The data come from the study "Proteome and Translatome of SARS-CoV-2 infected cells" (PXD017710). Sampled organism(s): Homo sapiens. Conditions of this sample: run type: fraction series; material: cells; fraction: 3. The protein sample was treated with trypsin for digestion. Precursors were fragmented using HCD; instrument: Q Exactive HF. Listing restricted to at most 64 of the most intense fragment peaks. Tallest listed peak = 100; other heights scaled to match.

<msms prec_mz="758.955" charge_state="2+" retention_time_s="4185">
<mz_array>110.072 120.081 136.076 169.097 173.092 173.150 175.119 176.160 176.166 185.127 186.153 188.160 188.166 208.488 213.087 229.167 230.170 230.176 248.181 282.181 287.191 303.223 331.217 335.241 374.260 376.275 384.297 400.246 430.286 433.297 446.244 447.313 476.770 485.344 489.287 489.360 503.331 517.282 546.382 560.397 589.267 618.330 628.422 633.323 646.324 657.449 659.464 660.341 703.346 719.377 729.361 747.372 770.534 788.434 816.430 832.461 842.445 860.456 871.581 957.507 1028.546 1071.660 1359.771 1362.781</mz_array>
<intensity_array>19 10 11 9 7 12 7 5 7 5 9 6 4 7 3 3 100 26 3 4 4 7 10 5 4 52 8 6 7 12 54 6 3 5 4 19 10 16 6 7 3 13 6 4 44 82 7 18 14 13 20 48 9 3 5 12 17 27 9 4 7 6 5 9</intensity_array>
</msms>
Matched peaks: 169.10 [internal PA]; 185.13 [internal AL]; 230.17 [tag ion]; 282.18 [internal LPA]; 303.22 [a1]; 331.22 [b1]; 376.28 [y1]; 446.24 [b2]; 489.29 [a3]; 489.36 [y2]; 517.28 [b3]; 560.40 [y3]; 618.33 [a4]; 646.32 [b4]; 657.45 [y4]; 719.38 [a5]; 729.36 [b5-H2O]; 747.37 [b5]; 770.53 [y5]; 832.46 [a6]; 842.45 [b6-H2O]; 860.46 [b6]; 871.58 [y6]; 957.51 [b7]; 1028.55 [b8]; 1071.66 [y8]
Peptide candidates:
* (+229.16)-TDAETLPALK(+229.16) (0.99)
Calculated mass: 1515.8914 Da; Matched intensity: 67%; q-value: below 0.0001; Protein: Bifunctional 3'-phosphoadenosine 5'-phosphosulfate synthase 1 (PAPSS1, O43252); Protein positions: 249-258; Protein's organism: Homo sapiens; Precursor neutral mass: 1515.895 Da; Order taken from the database: none